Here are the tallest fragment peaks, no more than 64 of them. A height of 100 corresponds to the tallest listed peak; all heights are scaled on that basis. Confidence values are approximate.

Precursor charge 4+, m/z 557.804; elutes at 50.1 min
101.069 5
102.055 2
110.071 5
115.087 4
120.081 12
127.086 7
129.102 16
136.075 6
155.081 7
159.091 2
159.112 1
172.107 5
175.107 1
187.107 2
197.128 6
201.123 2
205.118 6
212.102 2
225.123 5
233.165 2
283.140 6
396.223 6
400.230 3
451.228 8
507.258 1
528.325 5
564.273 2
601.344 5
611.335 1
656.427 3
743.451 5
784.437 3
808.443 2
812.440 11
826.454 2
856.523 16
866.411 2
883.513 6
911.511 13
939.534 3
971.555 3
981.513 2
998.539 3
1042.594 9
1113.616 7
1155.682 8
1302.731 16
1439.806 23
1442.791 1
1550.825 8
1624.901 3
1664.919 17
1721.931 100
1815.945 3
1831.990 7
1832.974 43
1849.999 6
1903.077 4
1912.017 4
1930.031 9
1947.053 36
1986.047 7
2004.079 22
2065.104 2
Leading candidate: [Gln->pyro-Glu]-QLGPQGPQHFIADLSKKQRP
Confidence: 0.99
Alternative assignments: none found
Mods: cyclisation to pyroglutamate on the N-terminus; Elemental formula: C100H158N30O28; Theoretical neutral mass: 2227.1862 Da; Share of listed intensity explained: 76%; Backbone bonds with an ion: 16 of 19; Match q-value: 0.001; Organism: Mus musculus; Neutral mass: 2227.187 Da; Order not shown by the fragments: Q1-L2, Q18-P20
Identified fragments:
101.07,immonium Q
110.07,immonium H
120.08,immonium F
127.09,int(GP-CO)
155.08,int(GP)
197.13,a2
201.12,int(LS)
225.12,b2
283.14,int(GPQ)
396.22,int(LGPQ)
400.23,y3
507.26,b5
528.33,y4
564.27,b6
656.43,y5
743.45,y6
784.44,y13 2+
856.52,y7
971.56,y8
1042.59,y9
1155.68,y10
1302.73,y11
1439.81,y12
1550.83,y13-NH3
1664.92,y14
1721.93,y15
1831.99,y16-H2O
1832.97,y16-NH3
1850.00,y16
1930.03,y17-NH3
1947.05,y17
1986.05,y18-H2O
2004.08,y18

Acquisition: The sample material stems from Mus musculus. Sample details: extract: 80% acetonitrile supernatant, HLB solid phase extraction, reduced and alkylated peptides. Data were acquired on peptides that had not been treated with a protease. The data come from Q Exactive.